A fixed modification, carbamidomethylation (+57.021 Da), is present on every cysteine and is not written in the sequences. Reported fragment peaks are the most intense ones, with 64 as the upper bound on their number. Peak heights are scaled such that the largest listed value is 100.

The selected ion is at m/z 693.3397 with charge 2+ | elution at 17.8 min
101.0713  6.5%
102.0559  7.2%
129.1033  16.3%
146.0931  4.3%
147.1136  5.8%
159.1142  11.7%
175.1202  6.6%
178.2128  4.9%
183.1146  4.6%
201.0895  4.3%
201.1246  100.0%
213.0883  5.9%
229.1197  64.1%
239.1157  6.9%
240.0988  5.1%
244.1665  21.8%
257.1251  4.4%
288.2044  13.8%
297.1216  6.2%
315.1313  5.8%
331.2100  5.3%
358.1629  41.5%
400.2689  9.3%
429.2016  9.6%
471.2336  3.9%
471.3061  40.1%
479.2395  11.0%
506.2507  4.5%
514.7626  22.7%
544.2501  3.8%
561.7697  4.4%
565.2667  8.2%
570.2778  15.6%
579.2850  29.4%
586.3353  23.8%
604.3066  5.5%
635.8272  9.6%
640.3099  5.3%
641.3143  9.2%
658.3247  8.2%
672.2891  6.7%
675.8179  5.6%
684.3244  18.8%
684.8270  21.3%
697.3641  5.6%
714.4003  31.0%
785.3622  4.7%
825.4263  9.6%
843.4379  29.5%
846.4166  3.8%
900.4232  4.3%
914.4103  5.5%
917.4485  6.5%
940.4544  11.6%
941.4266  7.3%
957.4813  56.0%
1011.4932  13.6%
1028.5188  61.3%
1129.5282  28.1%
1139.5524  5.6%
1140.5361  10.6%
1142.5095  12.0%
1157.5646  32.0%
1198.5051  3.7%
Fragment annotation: {"147.11": "y1", "244.17": "y2", "400.27": "y3", "471.31": "y4", "586.34": "y5", "714.40": "y6", "843.44": "y7", "957.48": "y8", "479.24": "y8^2+", "1028.52": "y9", "514.76": "y9^2+", "1157.56": "y10", "579.29": "y10^2+", "635.83": "y11^2+", "229.12": "b2", "358.16": "b3", "429.20": "b4", "672.29": "b6", "1142.51": "b10", "129.10": "y1-H2O", "697.36": "y6-NH3", "825.43": "y7-H2O", "940.45": "y8-NH3", "1011.49": "y9-NH3", "506.25": "y9-NH3^2+", "1139.55": "y10-H2O", "1140.54": "y10-NH3", "570.28": "y10-H2O^2+", "201.12": "a2", "684.83": "parent-NH3^2+", "201.09": "int EA", "297.12": "int EAN-H2O", "315.13": "int EAN", "471.23": "int QDAR", "101.07": "Q immonium", "102.06": "E immonium"}
Possible sequences:
1. DLEANEQDARPK	almost certain, 99%
Elemental formula: C56H92N18O23; Calculated monoisotopic mass: 1384.6583 Da; Precursor mass error: +4.7 ppm; Matched intensity: 79%; Bonds covered: 11 of 11; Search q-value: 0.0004; Cleavage: one end was not made by the enzyme

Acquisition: The sample: run type: standard; material: synthetic tryptic peptide pool. Fragment spectra were generated by HCD and measured on Orbitrap Fusion ETD. The sample consists of synthetic peptides.